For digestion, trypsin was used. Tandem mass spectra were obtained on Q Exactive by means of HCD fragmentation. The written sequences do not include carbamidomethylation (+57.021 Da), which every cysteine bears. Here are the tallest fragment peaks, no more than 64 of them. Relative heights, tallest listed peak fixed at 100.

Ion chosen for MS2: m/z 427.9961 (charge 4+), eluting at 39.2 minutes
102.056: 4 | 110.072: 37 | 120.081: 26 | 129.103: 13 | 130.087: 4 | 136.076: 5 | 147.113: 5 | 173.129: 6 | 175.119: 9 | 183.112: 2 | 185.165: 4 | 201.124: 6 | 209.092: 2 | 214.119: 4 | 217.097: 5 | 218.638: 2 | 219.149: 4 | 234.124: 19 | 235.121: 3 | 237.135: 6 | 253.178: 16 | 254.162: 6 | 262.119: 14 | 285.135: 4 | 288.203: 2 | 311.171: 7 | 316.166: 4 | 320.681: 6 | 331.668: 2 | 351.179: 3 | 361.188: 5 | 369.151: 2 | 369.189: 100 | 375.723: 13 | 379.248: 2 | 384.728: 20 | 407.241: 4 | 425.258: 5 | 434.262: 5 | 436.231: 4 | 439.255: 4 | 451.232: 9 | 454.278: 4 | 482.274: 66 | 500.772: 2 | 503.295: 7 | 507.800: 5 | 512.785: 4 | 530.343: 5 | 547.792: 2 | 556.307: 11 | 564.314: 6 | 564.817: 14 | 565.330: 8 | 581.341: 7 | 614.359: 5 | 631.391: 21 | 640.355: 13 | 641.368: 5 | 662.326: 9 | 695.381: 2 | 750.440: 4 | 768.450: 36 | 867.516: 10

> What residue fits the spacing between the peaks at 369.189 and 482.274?
The interval measures 113.085 and matches leucine or isoleucine (L/I), residue mass 113.084.

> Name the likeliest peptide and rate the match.
* RPDIVNFVHTNLRK, 99%

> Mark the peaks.
110.072 → immonium H
120.081 → immonium F
129.103 → y1-H2O
130.087 → y1-NH3
147.113 → y1
214.119 → int. VN
234.124 → int. NF-CO
237.135 → b2-NH3
254.162 → b2
262.119 → int. NF
351.179 → b3-H2O
361.188 → int. VNF
369.189 → b3
375.723 → y6-H2O^2+
384.728 → y6^2+
425.258 → y7-H2O^2+
434.262 → y7^2+
454.278 → a4
482.274 → b4
507.800 → y8^2+
530.343 → y4
556.307 → y9-NH3^2+
564.314 → b5-NH3
564.817 → y9^2+
581.341 → b5
614.359 → y10^2+
631.391 → y5
695.381 → b6
750.440 → y6-H2O
768.450 → y6
867.516 → y7